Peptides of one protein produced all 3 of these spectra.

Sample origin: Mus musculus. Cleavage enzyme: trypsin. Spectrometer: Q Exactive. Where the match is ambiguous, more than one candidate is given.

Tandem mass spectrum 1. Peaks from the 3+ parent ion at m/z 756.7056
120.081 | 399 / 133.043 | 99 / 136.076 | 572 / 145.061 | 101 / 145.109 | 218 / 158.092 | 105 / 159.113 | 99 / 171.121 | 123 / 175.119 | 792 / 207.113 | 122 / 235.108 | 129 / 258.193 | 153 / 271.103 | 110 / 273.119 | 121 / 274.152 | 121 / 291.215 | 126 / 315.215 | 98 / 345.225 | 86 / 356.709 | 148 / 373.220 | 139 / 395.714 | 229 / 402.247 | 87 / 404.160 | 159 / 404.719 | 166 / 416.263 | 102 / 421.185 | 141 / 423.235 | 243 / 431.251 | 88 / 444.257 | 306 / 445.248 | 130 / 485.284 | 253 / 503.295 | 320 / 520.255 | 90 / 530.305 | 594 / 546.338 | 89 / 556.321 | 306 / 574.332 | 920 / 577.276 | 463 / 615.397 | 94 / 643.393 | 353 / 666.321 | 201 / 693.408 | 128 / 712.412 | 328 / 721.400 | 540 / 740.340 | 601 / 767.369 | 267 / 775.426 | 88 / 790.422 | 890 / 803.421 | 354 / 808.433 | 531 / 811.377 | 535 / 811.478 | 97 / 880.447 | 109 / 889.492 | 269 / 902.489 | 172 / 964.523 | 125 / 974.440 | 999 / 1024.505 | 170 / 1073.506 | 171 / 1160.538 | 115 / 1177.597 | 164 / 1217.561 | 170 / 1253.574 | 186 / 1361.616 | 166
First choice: [iTRAQ4plex]-ISGTAFSVGSGSVYAYGVMDR (confidence 99%)
Fragment matches: 120.081: immonium F, 136.076: immonium Y, 145.061: internal SG, 145.109: tag ion, 158.092: y1-17, 175.119: y1, 207.113: internal FS-28, 235.108: internal FS, 258.193: b1, 273.119: y2-17, 345.225: b2, 402.247: b3, 404.160: y3-17, 421.185: y3, 485.284: b4-18, 503.295: b4, 520.255: y4, 546.338: a5, 556.321: b5-18, 574.332: b5, 577.276: y5, 693.408: a6, 721.400: b6, 740.340: y6, 790.422: b7-18, 808.433: b7, 811.377: y7, 889.492: b8-18, 964.523: b9, 974.440: y8, 1073.506: y9, 1160.538: y10, 1177.597: b12-18, 1217.561: y11, 1361.616: y13

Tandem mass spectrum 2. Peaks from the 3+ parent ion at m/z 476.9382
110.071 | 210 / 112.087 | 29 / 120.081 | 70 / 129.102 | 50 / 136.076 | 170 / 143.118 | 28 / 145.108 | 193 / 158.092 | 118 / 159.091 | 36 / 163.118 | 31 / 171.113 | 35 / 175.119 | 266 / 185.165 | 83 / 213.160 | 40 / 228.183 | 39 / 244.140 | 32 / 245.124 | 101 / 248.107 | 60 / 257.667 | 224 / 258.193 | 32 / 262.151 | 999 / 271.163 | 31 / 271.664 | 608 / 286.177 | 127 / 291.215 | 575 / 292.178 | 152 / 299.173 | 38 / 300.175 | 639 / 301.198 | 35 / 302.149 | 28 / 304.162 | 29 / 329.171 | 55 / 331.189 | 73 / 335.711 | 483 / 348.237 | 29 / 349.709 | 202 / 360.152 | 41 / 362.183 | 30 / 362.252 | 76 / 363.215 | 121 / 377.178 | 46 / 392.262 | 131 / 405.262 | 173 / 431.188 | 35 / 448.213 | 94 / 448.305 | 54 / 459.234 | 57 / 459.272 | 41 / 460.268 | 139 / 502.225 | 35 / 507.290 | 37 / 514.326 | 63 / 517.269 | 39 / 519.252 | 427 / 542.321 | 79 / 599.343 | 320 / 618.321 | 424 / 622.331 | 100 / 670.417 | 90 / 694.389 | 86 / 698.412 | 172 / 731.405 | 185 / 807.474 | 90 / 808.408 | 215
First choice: [iTRAQ4plex]-FLHGVIVAADSR (confidence 99%)
Fragment matches: 110.071: immonium H, 112.087: immonium R-17, 120.081: immonium F, 143.118: internal VA-28, 145.108: tag ion, 158.092: y1-17, 171.113: internal VA, 175.119: y1, 185.165: internal VI-28, 213.160: internal VI, 244.140: y2-18, 245.124: y2-17, 262.151: y2, 271.664: b3^2, 292.178: b1, 300.175: b4^2, 349.709: b5^2, 360.152: y3-17, 377.178: y3, 405.262: b2, 431.188: y4-17, 448.213: y4, 502.225: y5-17, 514.326: a3, 519.252: y5, 542.321: b3, 599.343: b4, 618.321: y6, 670.417: a5, 698.412: b5, 731.405: y7

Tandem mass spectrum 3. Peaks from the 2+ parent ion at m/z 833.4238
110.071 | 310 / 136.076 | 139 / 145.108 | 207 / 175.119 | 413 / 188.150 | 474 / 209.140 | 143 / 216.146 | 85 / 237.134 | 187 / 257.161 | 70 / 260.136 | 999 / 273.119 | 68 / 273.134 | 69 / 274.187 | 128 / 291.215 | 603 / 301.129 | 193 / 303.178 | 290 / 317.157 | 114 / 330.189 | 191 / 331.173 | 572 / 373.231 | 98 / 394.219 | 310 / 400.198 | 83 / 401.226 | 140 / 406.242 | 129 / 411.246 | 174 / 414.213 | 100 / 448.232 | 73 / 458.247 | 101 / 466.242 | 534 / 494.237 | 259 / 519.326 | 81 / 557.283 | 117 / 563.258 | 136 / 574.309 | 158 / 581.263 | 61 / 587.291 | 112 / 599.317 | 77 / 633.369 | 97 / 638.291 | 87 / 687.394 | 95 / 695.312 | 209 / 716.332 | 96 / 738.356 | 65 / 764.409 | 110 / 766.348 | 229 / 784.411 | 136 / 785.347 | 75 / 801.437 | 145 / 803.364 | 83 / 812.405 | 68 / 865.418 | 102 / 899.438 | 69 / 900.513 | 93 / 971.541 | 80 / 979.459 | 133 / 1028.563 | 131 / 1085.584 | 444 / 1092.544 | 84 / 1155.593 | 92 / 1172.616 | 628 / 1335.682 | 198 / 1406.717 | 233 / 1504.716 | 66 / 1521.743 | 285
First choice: [iTRAQ4plex]-DAYSGGAVNLYHVR (confidence 99%)
Fragment matches: 110.071: immonium H, 136.076: immonium Y, 145.108: tag ion, 175.119: y1, 209.140: internal HV-28, 237.134: internal HV, 257.161: y2-17, 260.136: b1, 273.119: internal SGGA, 273.134: internal YH-28, 274.187: y2, 301.129: internal YH, 303.178: a2, 331.173: b2, 394.219: y3-17, 400.198: internal YHV, 411.246: y3, 414.213: internal LYH, 466.242: a3, 494.237: b3, 557.283: y4-17, 563.258: b4-18, 574.309: y4, 581.263: b4, 638.291: b5, 687.394: y5, 695.312: b6, 738.356: a7, 766.348: b7, 784.411: y6-17, 801.437: y6, 865.418: b8, 900.513: y7, 971.541: y8, 979.459: b9, 1028.563: y9, 1085.584: y10, 1092.544: b10, 1155.593: y11-17, 1172.616: y11, 1335.682: y12, 1406.717: y13

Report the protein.
Proteasome subunit beta type-5 (Psmb5, O55234).

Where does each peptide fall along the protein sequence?
FLHGVIVAADSR (67-78), ISGTAFSVGSGSVYAYGVMDR (180-200), DAYSGGAVNLYHVR (226-239).

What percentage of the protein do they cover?
The peptides cover 47 of the 264 residues, i.e. 18%.